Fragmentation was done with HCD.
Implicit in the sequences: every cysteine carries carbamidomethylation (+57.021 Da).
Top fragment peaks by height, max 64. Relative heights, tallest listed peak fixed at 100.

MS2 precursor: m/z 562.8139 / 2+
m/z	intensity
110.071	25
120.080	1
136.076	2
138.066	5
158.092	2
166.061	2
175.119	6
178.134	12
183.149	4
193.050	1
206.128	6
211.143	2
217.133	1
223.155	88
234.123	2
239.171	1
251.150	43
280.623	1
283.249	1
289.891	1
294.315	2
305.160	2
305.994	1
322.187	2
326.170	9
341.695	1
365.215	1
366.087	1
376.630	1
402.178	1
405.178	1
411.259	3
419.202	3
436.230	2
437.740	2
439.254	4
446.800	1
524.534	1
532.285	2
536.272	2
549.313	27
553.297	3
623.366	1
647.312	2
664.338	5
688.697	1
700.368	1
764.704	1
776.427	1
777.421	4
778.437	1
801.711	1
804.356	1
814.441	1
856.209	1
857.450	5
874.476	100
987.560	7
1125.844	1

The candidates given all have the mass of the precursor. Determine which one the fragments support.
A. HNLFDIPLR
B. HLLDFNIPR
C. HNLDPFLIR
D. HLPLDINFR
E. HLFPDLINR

The answer is D. b and y ions matched: 2 for A, 5 for B, 2 for C, 10 for D and 5 for E.

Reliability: secure
Fragment matches:
mz,ion
874.476,y7
223.155,a2
251.150,b2
549.313,y4
110.071,immonium H
326.170,internal PLD
987.560,y8
175.119,y1
857.450,y7-NH3
664.338,y5
777.421,y6
439.254,internal LPLD
183.149,internal LP-CO
553.297,internal PLDIN
419.202,y3-NH3
305.160,y2-NH3
436.230,y3
322.187,y2
437.740,y7^2+
211.143,internal LP
647.312,y5-NH3
532.285,y4-NH3
158.092,y1-NH3
700.368,internal PLDINF
120.080,immonium F